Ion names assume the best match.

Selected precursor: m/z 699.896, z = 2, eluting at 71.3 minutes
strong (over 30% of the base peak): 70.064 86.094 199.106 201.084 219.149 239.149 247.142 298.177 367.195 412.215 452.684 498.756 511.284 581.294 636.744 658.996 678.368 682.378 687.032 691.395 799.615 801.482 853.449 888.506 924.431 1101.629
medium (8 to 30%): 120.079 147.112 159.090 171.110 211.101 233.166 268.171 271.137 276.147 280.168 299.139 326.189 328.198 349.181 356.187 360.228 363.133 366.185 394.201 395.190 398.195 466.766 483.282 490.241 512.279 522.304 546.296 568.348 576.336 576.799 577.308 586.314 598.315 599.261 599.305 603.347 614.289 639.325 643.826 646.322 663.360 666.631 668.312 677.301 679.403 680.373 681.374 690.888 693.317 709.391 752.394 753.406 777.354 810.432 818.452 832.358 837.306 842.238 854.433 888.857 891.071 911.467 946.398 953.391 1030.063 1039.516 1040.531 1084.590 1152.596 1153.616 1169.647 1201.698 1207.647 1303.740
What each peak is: 603.347: y5 | 801.482: y7 | 888.506: y8 | 1101.629: y10 | 199.106: b2 | 298.177: b3 | 412.215: b4 | 511.284: b5 | 598.315: b6 | 911.467: b9 | 586.314: y5-NH3 | 1084.590: y10-NH3 | 280.168: b3-H2O | 394.201: b4-H2O | 395.190: b4-NH3 | 581.294: b6-NH3 | 680.373: b7-NH3 | 1207.647: b12-NH3 | 171.110: a2 | 690.888: precursor-H2O++ | 691.395: precursor-NH3++ | 70.064: imm. P | 86.094: imm. L/I
Assignment: PTVNVSVVDLTVR
Est. probability: 0.90
PTMs: none
Molecular formula: C61H107N17O20
Monoisotopic mass: 1397.7878 Da
Intensity explained: 32%
Backbone bonds with an ion: 7 of 12
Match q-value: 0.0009
From protein: glyceraldehyde-3-phosphate dehydrogenase (phosphorylating) (g3pdh, A0A1S6PVK8)
Location: 66-78
Termini: one end was not made by the enzyme

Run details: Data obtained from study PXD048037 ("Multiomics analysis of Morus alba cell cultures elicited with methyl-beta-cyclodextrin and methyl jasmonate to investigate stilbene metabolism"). Sample organism: Morus alba. Experimental condition: material: suspension culture cells; extract: total protein, phenol extraction, tryptic digest. Cleavage enzyme: trypsin. Run on 6550 iFunnel Q-TOF LC/MS, fragmented with CID.